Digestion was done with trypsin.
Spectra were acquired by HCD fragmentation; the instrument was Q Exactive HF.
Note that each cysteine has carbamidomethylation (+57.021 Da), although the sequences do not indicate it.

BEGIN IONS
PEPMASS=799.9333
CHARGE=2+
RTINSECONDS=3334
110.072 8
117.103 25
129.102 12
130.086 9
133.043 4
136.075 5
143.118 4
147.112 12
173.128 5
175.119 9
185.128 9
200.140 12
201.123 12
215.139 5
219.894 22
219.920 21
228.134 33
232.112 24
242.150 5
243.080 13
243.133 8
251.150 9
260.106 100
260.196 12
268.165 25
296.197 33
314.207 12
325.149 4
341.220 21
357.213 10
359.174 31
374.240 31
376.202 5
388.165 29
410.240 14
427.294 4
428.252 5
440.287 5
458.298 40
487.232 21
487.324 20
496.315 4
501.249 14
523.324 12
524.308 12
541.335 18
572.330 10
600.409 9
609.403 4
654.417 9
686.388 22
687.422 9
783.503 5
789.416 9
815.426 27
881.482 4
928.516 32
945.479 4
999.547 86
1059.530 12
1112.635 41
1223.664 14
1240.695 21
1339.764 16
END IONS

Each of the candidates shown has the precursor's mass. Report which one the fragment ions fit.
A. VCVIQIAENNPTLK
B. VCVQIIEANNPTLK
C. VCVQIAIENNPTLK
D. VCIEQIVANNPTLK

Best fit: C
The matched b and y ions number 11 for A, 12 for B, 14 for C and 7 for D.

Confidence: 0.99
Fragment annotation:
  147.112 y1
  260.196 y2
  458.298 y4
  572.330 y5
  686.388 y6
  815.426 y7
  928.516 y8
  999.547 y9
  1112.635 y10
  1240.695 y11
  1339.764 y12
  260.106 b2
  359.174 b3
  487.232 b4
  129.102 y1-H2O
  130.086 y1-NH3
  440.287 y4-H2O
  1223.664 y11-NH3
  232.112 a2
  185.128 IA internal
  200.140 VQ-CO internal
  215.139 TL internal
  228.134 VQ internal
  242.150 QI internal
  243.133 IE internal
  341.220 VQI internal
  388.165 CVQ internal
  501.249 CVQI internal
  133.043 imm C(cam)